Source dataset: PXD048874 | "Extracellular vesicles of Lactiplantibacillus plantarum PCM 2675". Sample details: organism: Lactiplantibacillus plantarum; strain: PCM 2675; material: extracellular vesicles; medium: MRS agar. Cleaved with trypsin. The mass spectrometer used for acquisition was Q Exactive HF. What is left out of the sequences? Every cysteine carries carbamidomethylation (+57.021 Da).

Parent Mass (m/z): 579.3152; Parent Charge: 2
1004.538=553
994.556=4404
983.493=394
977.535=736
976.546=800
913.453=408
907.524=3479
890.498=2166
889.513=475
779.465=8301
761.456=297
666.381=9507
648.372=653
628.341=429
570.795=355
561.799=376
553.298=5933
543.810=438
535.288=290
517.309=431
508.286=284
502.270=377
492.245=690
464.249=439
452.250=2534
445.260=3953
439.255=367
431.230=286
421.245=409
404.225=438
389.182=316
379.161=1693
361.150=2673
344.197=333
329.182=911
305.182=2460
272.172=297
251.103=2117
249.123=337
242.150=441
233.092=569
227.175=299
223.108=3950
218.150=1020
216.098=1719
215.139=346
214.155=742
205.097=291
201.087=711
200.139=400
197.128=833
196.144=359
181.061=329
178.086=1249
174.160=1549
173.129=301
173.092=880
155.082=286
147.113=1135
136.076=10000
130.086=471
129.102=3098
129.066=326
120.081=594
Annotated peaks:
- y1, 147.113
- y2, 218.150
- y3, 305.182
- y4, 452.250
- y5, 553.298
- y6, 666.381
- y7, 779.465
- y8, 907.524
- y9, 994.556
- b2, 251.103
- b3, 379.161
- b4, 492.245
- y1-H2O, 129.102
- y1-NH3, 130.086
- y2-H2O, 200.139
- y5-H2O, 535.288
- y6-H2O, 648.372
- y7-H2O, 761.456
- y8-H2O, 889.513
- y8-NH3, 890.498
- y8-H2O++, 445.260
- y9-H2O, 976.546
- y9-NH3, 977.535
- b2-H2O, 233.092
- b3-H2O, 361.150
- a2, 223.108
- a4, 464.249
- prec-NH3++, 570.795
- internal LT-H2O, 197.128
- internal QI-CO, 214.155
- internal LT, 215.139
- internal SQ, 216.098
- internal IL, 227.175
- internal QI, 242.150
- internal TF, 249.123
- internal SQI, 329.182
- imm. F, 120.081
- imm. Y, 136.076
Putative peptide: YSQILTFSAK
Reliability: very high, 99%
Formula: C54H84N12O16; Calculated monoisotopic mass: 1156.6128 Da; Share of listed intensity explained: 87%; Bond coverage: 9 of 9; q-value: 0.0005; Measured neutral mass: 1156.616 Da